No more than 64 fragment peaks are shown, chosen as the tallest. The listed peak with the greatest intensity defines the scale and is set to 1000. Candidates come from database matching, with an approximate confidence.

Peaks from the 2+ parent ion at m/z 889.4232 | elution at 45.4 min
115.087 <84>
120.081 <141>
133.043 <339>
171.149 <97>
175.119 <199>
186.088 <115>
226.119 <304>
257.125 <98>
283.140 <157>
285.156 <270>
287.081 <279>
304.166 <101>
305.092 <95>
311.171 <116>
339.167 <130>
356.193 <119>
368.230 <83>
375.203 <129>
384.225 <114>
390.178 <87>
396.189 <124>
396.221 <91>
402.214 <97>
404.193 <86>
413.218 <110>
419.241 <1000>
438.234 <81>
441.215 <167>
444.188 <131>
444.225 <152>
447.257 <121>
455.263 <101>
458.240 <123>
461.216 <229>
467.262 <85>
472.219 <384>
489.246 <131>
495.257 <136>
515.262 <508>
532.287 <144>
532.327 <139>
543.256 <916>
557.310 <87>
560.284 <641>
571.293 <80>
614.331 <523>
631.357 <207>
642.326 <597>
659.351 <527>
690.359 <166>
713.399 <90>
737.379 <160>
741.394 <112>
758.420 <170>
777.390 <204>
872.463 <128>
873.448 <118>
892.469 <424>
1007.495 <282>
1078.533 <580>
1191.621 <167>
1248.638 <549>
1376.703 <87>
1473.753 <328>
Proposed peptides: {"GSC[Carbamidomethyl]PQGLADSSWIPFR": 0.99}
Mods: carbamidomethylation on C3; Theoretical neutral mass: 1776.8254 Da; Precursor error: +3.7 ppm; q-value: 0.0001; Protein match: C-type mannose receptor 2 (Mrc2, Q64449); Location: 1257-1272; Organism: Mus musculus; Residues whose order the peaks leave open: G1-C3, S10-W12, P14-F15
Peaks accounted for: y3 (419.241), y9 (1078.533), y11 (1248.638), y7 (892.469), C(cam) immonium (133.043), y13 (1473.753), y8 (1007.495), b3-H2O (287.081), y1 (175.119), y10 (1191.621), y13++ (737.379), PQG internal (283.140), F immonium (120.081), y4 (532.327), y3-NH3 (402.214), b3 (305.092), y12 (1376.703), PQGLA internal (467.262)

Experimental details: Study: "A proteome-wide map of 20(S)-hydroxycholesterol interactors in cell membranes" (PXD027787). Species of origin: Mus musculus. Recorded for this sample: strain: NIH3T3; material: cell lysate; extract: biotinylated 20(S)-hydroxycholesterol probe pulldown. Enzyme: trypsin. The data were collected using HCD fragmentation.